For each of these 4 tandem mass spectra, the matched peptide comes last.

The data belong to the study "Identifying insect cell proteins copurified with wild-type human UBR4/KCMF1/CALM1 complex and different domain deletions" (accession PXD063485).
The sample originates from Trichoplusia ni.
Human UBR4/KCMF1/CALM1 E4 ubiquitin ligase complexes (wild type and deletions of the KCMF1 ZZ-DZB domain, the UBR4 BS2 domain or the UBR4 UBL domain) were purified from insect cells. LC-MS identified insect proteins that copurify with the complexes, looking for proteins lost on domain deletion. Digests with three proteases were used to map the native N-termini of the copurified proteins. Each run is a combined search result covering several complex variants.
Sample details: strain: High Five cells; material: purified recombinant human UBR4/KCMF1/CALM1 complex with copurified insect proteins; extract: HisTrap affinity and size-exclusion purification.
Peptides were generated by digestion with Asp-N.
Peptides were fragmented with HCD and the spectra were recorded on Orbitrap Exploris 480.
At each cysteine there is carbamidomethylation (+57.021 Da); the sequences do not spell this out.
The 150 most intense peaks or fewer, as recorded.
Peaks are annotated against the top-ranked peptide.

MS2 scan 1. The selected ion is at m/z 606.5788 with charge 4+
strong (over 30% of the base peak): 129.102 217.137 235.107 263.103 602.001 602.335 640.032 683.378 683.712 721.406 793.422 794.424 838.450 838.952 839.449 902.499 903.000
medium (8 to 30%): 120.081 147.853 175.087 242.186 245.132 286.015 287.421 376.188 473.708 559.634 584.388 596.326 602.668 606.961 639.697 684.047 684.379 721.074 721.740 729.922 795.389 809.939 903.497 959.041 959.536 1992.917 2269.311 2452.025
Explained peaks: 584.388: y10^2+, 729.922: y12^2+ +CM, 809.939: y13^2+ +C, 838.450: y14^2+ +G, 902.499: y15^2+ +K, 602.001: y15^3+, 959.041: y16^2+ +I, 639.697: y16^3+, 683.378: y17^3+ +M, 721.074: y18^3+ +I, 263.103: b2 +DF, 376.188: b3 +I, 721.406: y12-NH3^2+, 235.107: a2, 217.137: internal-IM-CO, 242.186: internal-IK, 245.132: internal-IM, 120.081: immonium F, 602.335: y15^3+ 13C, 602.668: y15^3+ 13C2, 640.032: y16^3+ 13C, 683.712: y17^3+ 13C, 684.047: y17^3+ 13C2, 684.379: y17^3+ 13C3, 838.952: y14^2+ 13C, 839.449: y14^2+ 13C2, 903.000: y15^2+ 13C, 903.497: y15^2+ 13C2, 959.536: y16^2+ 13C
Candidate: DFIMIKGCCMGPKKRVITLR
Confidence: 0.90
Mods: only the fixed ones

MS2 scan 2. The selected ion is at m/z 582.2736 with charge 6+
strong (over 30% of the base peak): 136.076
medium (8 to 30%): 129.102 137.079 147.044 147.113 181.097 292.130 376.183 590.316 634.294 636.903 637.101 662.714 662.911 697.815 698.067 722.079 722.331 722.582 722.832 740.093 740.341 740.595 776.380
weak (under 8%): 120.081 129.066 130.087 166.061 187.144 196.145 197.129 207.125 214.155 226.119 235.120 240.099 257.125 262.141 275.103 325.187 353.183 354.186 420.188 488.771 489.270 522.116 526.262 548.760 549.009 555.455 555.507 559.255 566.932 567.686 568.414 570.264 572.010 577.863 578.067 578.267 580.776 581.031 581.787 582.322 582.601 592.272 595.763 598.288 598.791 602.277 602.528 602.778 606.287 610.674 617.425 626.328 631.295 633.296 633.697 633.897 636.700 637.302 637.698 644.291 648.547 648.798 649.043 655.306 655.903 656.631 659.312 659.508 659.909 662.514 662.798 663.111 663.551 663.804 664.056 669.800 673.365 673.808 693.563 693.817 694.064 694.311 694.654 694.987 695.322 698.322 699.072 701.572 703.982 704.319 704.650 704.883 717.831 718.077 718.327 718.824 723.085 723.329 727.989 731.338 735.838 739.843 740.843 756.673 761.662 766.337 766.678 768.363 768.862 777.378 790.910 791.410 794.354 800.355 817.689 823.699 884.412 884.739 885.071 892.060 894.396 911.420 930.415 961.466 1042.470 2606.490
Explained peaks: 147.113: y1 +K, 262.141: y2 +D, 376.183: y3 +N, 489.270: y4 +I, 590.316: y5 +T, 776.380: y7 +GE, 961.466: y9 +GQ, 930.415: y16^2+, 884.412: y22^3+, 292.130: b2 +YQ, 420.188: b3 +Q, 129.102: y1-H2O, 130.087: y1-NH3, 275.103: b2-NH3, 120.081: immonium F, 136.076: immonium Y, 137.079: immonium Y 13C, 777.378: y7 13C, 884.739: y22^3+ 13C, 885.071: y22^3+ 13C2
Candidate: YQQIAPHMTRQFQSRCPTCHGQGETINDK
Confidence: 0.90
Mods: only the fixed ones

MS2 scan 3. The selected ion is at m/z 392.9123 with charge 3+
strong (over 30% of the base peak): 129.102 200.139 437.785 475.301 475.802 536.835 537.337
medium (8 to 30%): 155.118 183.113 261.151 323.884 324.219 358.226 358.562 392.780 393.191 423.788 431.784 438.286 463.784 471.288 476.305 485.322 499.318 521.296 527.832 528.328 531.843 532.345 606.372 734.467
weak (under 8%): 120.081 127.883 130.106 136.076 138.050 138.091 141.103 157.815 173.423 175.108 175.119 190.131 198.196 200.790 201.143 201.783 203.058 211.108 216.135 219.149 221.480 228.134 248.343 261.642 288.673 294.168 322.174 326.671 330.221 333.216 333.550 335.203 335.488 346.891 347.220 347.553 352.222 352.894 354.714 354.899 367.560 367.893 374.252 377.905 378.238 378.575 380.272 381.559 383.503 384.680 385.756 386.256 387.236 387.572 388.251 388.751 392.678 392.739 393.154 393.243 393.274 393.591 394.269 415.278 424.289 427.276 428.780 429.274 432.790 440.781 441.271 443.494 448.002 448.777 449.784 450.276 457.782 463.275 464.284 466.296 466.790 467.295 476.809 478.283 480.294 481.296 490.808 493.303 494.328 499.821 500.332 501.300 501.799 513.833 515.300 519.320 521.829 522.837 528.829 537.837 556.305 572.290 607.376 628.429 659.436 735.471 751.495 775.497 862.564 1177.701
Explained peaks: 175.108: y2 +VG, 322.174: y3 +F, 450.276: y4 +K, 606.372: y5 +R, 734.467: y6 +K, 862.564: y7 +K, 431.784: y7^2+, 475.301: y8^2+ +S, 531.843: y9^2+ +I, 354.899: y9^3+, 228.134: b2 +NI, 466.296: y8-H2O^2+, 466.790: y8-NH3^2+, 522.837: y9-H2O^2+, 211.108: b2-NH3, 493.303: b8-NH3^2+, 200.139: a2, 387.236: parent-NH3^3+, 500.332: internal-SKKR, 120.081: immonium F, 201.143: a2 13C, 387.572: parent-NH3^3+ 13C, 467.295: y8-NH3^2+ 13C, 475.802: y8^2+ 13C, 476.305: y8^2+ 13C2, 476.809: y8^2+ 13C3, 532.345: y9^2+ 13C, 607.376: y5 13C, 735.471: y6 13C
Candidate: NISKKRKFVG
Confidence: 0.99
Mods: none

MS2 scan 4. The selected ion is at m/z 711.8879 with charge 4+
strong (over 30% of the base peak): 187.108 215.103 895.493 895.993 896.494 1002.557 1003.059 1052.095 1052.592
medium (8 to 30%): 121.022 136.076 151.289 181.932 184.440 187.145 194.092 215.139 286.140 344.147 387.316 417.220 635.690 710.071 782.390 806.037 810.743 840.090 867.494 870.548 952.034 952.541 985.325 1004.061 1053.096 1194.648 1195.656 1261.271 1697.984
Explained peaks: 895.493: y15^2+, 952.034: y16^2+ +I, 1002.557: y17^2+ +T, 1052.095: y18^2+ +V, 1194.648: y21^2+ +GDI, 215.103: b2 +DV, 344.147: b3 +E, 187.108: a2, 187.145: internal-TI-CO, 215.139: internal-TI, 286.140: internal-LGD, 895.993: y15^2+ 13C, 896.494: y15^2+ 13C2, 952.541: y16^2+ 13C, 1003.059: y17^2+ 13C, 1052.592: y18^2+ 13C, 1053.096: y18^2+ 13C2
Candidate: DVELGDIVTIGECRPLSKTIRFNVL
Confidence: 0.90
Mods: only the fixed ones